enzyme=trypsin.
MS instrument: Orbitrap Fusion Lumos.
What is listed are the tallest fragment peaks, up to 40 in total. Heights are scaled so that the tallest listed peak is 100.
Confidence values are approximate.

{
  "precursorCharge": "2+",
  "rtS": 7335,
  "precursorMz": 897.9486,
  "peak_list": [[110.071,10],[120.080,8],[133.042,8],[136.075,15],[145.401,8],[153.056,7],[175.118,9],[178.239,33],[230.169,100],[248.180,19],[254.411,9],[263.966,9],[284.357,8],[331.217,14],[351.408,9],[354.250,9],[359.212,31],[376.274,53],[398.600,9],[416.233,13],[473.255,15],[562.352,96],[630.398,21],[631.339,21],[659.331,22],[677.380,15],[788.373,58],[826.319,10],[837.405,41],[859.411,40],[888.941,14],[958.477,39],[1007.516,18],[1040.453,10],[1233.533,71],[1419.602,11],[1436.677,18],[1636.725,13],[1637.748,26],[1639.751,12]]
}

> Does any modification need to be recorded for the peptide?
Yes. The peptide carries the following: a TMT 6/10/11-plex tag on the N-terminus, carbamidomethylation on C8 and a TMT 6/10/11-plex tag on K11.

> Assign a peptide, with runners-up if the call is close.
#1 [TMT6plex]-EGGWEAVC[Carbamidomethyl]DWK[TMT6plex]	0.99

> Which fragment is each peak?
cleaved tag = 230.169; y2 = 562.352; b9 = 1233.533; b5 = 788.373; y1 = 376.274; y4 = 837.405; b6 = 859.411; b7 = 958.477; b1 = 359.212; b4 = 659.331; a4 = 631.339; y10 = 1436.677; y6 = 1007.516; y3 = 677.380; b3 = 473.255; a1 = 331.217; parent-H2O++ = 888.941; b2 = 416.233; b10 = 1419.602; imm C(cam) = 133.042

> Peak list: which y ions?
y1, y2, y3, y4, y6 and y10.

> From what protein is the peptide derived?
ATP binding cassette subfamily D member 1 (ABCD1, A0ABI7VXG5), residues 592 to 602.